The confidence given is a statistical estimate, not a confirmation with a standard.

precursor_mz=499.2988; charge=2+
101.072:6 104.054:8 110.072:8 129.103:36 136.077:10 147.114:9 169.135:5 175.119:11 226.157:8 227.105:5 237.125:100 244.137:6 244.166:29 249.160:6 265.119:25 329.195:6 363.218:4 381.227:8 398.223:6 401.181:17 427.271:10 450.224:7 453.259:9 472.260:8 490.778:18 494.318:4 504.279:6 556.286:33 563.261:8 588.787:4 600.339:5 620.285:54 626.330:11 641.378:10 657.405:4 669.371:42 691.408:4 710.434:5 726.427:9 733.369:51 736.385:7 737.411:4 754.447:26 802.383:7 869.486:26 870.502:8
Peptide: KDIFIHPK 0.99
Monoisotopic mass: 996.5757 Da; Explained intensity: 30%; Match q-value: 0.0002; Protein match: Ribonuclease R (rnr, A0A4P6HIZ6); Position in protein: 104-111; Measured neutral mass: 996.583 Da
Fragment annotation: 147.114: y1; 244.166: y2; 381.227: y3; 494.318: y4; 641.378: y5; 754.447: y6; 869.486: y7; 504.279: b4; 129.103: y1-H2O; 226.157: y2-H2O; 227.105: b2-NH3; 600.339: b5-NH3; 737.411: b6-NH3; 490.778: p-NH3²⁺; 398.223: internal-FIH; 110.072: Imm-H

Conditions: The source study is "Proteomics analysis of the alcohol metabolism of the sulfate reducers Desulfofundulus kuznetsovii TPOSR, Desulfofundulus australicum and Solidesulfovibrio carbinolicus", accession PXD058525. Conditions of this sample: material: cells; genotype: wild type; treatment: electron donor: ethanol; dose: 20 mM; medium: sulfate basal medium with cobalt and vitamin B12; time: mid-exponential phase. Digestion of the proteins employed trypsin. Mass spectrometer Orbitrap Exploris 480, fragmentation HCD.